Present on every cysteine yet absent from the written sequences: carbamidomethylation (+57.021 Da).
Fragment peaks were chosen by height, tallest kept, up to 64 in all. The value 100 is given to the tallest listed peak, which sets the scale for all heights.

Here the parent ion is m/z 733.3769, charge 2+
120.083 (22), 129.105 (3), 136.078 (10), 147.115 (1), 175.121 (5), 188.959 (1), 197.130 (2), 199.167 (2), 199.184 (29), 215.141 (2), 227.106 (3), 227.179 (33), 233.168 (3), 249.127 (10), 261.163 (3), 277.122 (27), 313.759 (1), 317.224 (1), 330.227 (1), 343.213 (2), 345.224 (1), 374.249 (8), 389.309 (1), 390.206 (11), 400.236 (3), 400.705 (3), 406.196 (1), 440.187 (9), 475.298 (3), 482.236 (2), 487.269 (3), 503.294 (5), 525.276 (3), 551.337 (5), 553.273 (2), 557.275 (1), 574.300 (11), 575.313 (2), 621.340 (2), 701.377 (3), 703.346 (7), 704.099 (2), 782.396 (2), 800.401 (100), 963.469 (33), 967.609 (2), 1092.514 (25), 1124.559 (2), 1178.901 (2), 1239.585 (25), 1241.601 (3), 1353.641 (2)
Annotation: {"y1 +R": 175.121, "y3 +PA": 343.213, "y4 +G": 400.236, "y5 +S": 487.269, "y6 +S": 574.300, "y7 +E": 703.346, "y8 +P": 800.401, "y8++": 400.705, "y9 +Y": 963.469, "y9++": 482.236, "y10 +E": 1092.514, "y11 +F": 1239.585, "b2 +LL": 227.179, "b3 +F": 374.249, "b4 +E": 503.294, "y6-NH3": 557.275, "y8-H2O": 782.396, "a2": 199.184, "a4": 475.298, "internal PE": 227.106, "internal LF-CO": 233.168, "internal FE-CO": 249.127, "internal LF": 261.163, "internal FE": 277.122, "internal LFE": 390.206, "internal FEY": 440.187, "internal LFEY": 553.273, "imm. F": 120.083, "imm. Y": 136.078}
Ranking: {"LLFEYPESSGPAR": 0.99}
Modifications: none
Formula: C67H100N16O21
Calculated mass: 1464.7249 Da
Error: +9.8 ppm
Backbone bonds with an ion: 10 of 12
Observed mass: 1464.739 Da
Order taken from the database: P11-A12

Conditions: Sample source (organism): Homo sapiens. Method used for fragmentation: HCD.